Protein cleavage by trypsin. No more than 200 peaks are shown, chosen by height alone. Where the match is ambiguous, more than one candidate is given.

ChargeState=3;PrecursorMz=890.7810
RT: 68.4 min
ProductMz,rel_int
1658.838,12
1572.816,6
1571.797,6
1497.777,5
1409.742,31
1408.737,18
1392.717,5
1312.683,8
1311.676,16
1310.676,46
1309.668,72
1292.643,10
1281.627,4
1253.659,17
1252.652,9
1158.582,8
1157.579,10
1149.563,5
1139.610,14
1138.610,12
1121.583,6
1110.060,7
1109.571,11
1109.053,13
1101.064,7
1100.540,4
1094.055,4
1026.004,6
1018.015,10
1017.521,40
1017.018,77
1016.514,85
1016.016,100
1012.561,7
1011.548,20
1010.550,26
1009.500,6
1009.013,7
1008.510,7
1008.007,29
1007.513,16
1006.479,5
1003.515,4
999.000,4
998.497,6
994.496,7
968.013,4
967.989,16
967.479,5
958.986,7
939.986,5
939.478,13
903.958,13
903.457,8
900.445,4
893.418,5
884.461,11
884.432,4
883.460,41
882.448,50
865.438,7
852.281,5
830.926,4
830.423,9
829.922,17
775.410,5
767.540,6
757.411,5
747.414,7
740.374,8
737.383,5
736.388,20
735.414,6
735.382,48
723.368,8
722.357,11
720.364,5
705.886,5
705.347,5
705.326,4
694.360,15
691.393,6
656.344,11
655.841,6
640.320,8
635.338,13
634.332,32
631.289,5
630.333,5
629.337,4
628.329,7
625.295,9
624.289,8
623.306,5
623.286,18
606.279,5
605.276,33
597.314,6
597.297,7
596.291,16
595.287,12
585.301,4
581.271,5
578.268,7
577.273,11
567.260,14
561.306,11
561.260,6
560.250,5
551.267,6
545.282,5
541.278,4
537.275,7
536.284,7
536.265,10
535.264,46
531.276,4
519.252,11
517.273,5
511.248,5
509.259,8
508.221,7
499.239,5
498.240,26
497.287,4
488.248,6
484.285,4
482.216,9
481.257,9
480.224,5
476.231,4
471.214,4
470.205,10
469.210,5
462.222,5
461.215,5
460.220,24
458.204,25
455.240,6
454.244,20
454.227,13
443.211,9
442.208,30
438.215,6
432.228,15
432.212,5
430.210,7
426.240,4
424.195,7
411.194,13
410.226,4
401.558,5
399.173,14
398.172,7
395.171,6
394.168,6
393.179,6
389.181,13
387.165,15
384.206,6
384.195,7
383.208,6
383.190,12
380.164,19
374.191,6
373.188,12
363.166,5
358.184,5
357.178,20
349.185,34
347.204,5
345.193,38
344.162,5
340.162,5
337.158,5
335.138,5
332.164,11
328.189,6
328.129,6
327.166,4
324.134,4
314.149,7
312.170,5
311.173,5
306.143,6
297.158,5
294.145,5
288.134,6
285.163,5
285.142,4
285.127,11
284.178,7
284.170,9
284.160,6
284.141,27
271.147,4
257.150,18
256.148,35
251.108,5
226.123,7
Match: AVADPWPGAFSYVGNQKFTVWSSR
Est. probability: 99%
Modified residues: none
Formula: C125H176N32O34
Calculated monoisotopic mass: 2669.3027 Da
Bond coverage: 17 of 23
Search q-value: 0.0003
Neutral mass: 2669.321 Da
Order not shown by the fragments: A1-D4, G8-A9, S22-R24
Peak identities: 332.164 y3-NH3; 349.185 y3; 357.178 b4; 358.184 b4 iso1; 363.166 int GAFS; 373.188 int VWS; 374.191 int VWS iso1; 380.164 int FSY-H2O; 398.172 int FSY; 426.240 a5; 438.215 int PWPG; 454.227 b5; 460.220 int VWSS; 469.210 int AFSY; 470.205 int ADPW; 535.264 y4; 536.265 y4 iso1; 623.286 int PGAFSY; 624.289 int PGAFSY iso1; 634.332 y5; 635.338 y5 iso1; 640.320 b6; 735.382 y6; 736.388 y6 iso1; 829.922 y14 2+; 830.423 y14 2+ iso1; 830.926 y14 2+ iso2; 882.448 y7; 903.457 y15 2+; 903.958 y15 2+ iso1; 958.986 y17-NH3 2+; 967.479 y17 2+; 994.496 b10-H2O; 1007.513 y18-NH3 2+; 1008.007 y18-NH3 2+ iso1; 1008.510 y18-NH3 2+ iso2; 1009.013 y18-NH3 2+ iso3; 1010.550 y8; 1011.548 y8 iso1; 1012.561 y8 iso2; 1016.016 y18 2+; 1016.514 y18 2+ iso1; 1017.018 y18 2+ iso2; 1017.521 y18 2+ iso3; 1100.540 y19-NH3 2+; 1109.053 y19 2+; 1121.583 y9-NH3; 1138.610 y9; 1139.610 y9 iso1; 1157.579 y20 2+; 1252.652 y10; 1292.643 y11-NH3; 1309.668 y11; 1310.676 y11 iso1; 1311.676 y11 iso2; 1312.683 y11 iso3; 1408.737 y12; 1409.742 y12 iso1; 1571.797 y13; 1658.838 y14